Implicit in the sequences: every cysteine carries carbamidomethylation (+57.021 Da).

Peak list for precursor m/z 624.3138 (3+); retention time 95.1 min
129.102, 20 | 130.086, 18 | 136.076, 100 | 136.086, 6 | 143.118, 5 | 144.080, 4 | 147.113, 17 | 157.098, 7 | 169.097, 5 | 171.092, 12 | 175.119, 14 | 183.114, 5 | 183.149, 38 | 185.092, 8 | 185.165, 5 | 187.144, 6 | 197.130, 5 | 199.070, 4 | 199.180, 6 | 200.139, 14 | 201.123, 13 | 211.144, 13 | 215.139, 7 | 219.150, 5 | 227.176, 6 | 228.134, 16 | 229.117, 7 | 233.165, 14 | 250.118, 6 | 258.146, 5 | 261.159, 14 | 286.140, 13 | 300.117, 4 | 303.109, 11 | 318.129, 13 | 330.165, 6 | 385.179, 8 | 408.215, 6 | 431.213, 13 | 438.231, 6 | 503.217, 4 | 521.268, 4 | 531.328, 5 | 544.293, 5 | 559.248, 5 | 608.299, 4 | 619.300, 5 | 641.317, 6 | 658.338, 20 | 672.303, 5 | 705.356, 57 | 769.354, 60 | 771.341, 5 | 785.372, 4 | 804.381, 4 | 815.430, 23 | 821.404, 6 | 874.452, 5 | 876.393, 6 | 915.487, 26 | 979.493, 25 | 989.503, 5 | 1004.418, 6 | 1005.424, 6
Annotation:
- y1-H2O, 129.102
- y1-NH3, 130.086
- immonium Y, 136.076
- y1, 147.113
- internal-AP, 169.097
- internal-PL-CO, 183.149
- b2-H2O, 185.092
- internal-LL-CO, 199.180
- internal-LN-CO, 200.139
- internal-DL-CO, 201.123
- internal-PL, 211.144
- internal-LL, 227.176
- internal-LN, 228.134
- internal-DL, 229.117
- b3-H2O, 300.117
- b3, 318.129
- internal-TDL, 330.165
- y7 2+, 385.179
- b4, 431.213
- y4, 438.231
- y5-CH4SO, 521.268
- b5, 544.293
- y6-CH4SO, 608.299
- b6-NH3, 641.317
- b6, 658.338
- y6, 672.303
- y7-CH4SO, 705.356
- y7, 769.354
- b7-NH3, 804.381
- b7, 821.404
- y9-CH4SO, 915.487
- y9, 979.493
- b9, 989.503
Best hit: TTDLLNYAPLPSM(ox)AGYK
Reliability: 0.99
Next best: none in contention
Mods: oxidation on M13
Precursor error: +0.7 ppm
Share of listed intensity explained: 71%
Backbone bonds with an ion: 11 of 16
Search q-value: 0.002
Stretches of unproven order: T1-D3, S12-M13, A14-Y16

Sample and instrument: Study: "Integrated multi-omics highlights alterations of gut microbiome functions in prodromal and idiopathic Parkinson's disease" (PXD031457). Recorded for this sample: organism: human gut metagenome; material: feces. For digestion, trypsin was used. The instrument used was Q Exactive HF.